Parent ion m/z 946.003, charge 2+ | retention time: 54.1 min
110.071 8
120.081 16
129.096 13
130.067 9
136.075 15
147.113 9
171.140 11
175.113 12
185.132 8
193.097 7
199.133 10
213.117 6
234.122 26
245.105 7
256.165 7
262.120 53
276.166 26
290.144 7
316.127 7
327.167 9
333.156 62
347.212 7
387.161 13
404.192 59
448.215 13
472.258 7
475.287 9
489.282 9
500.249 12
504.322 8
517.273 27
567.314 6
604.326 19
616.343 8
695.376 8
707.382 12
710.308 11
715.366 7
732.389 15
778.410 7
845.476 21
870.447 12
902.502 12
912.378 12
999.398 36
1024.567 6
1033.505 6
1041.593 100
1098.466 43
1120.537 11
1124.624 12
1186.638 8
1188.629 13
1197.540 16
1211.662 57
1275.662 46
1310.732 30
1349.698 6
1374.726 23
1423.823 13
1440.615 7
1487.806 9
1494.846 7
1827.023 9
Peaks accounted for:
120.081 Imm-F
147.113 y_1
234.122 a_2
256.165 internal AAL
262.120 b_2
316.127 b_3-NH3
333.156 b_3
387.161 b_4-NH3
404.192 b_4
475.287 y_4
489.282 a_5
500.249 b_5-NH3
517.273 b_5
567.314 internal PVLQE
604.326 y_5
616.343 b_6
695.376 internal PVLQEQ
715.366 y_6-NH3
732.389 y_6
845.476 y_7
1024.567 y_9-NH3
1041.593 y_9
1124.624 y_10-CH4SO
1188.629 y_10
1211.662 y_11-CH4SO
1275.662 y_11
1310.732 y_12-CH4SO
1374.726 y_12
1423.823 y_13-CH4SO
1487.806 y_13
1494.846 y_14-CH4SO
Sequence: NFAALVSM[Oxidation]PVLQEQTVK
Reliability: confident
Molecular formula: C84H139N21O26S
Cleavages seen: 12 of 16
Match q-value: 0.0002
Observed mass: 1889.991 Da
Order taken from the database: N1-F2, P9-V10, Q14-V16

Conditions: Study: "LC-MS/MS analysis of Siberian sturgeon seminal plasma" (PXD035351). This one is from Acipenser baerii. Proteins were cut into peptides with trypsin. Measurements were performed with Orbitrap Exploris 480 as the instrument.